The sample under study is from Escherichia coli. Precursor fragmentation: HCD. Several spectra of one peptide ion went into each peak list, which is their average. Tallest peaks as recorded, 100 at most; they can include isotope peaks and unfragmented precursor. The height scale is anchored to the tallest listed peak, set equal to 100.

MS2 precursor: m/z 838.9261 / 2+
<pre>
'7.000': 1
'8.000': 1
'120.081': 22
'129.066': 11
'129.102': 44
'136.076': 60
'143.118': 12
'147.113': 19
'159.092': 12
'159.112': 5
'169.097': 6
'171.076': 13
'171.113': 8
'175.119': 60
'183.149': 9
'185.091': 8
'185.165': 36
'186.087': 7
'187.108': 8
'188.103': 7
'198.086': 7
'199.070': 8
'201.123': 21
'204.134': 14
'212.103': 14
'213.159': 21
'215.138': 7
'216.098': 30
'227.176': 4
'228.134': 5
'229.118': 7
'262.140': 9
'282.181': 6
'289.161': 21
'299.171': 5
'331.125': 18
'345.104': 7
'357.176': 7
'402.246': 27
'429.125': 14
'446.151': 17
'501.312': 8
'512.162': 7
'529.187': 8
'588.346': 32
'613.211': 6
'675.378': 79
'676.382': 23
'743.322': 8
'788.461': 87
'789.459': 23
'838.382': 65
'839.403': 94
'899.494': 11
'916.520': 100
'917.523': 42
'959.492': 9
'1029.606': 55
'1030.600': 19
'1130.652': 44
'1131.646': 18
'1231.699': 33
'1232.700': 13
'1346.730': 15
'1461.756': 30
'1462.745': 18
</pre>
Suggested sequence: TNN(deam)DTTLQLSSVLNR (0.98)
PTMs: deamidation on N3
Theoretical neutral mass: 1675.8377 Da
From protein: Nitrogen regulatory protein (ptsN, P69829)
Taxon: Escherichia coli
Residues whose order the peaks leave open: T1-N2
Identified fragments: 916.520 is y8, 788.461 is y7, 675.378 is y6, 175.119 is y1, 1029.606 is y9, 1130.652 is y10, 917.523 is y8+i, 185.165 is int VL-CO, 1231.699 is y11, 588.346 is y5, 216.098 is b2, 1461.756 is y13, 402.246 is y3, 789.459 is y7+i, 676.382 is y6+i, 213.159 is int VL, 201.123 is int LS, 289.161 is y2, 1030.600 is y9+i, 1462.745 is y13+i, 1131.646 is y10+i, 331.125 is b3, 446.151 is b4, 1346.730 is y12, 429.125 is b4-NH3, 1232.700 is y11+i, 899.494 is y8-NH3, 743.322 is b7-H2O, 501.312 is y4, 187.108 is int SV, 529.187 is b5-H2O, 199.070 is b2-NH3, 345.104 is int NN(deam)D, 188.103 is a2, 198.086 is b2-H2O, 215.138 is int TL, 169.097 is int SV-H2O, 228.134 is int LN, 159.112 is int SV-CO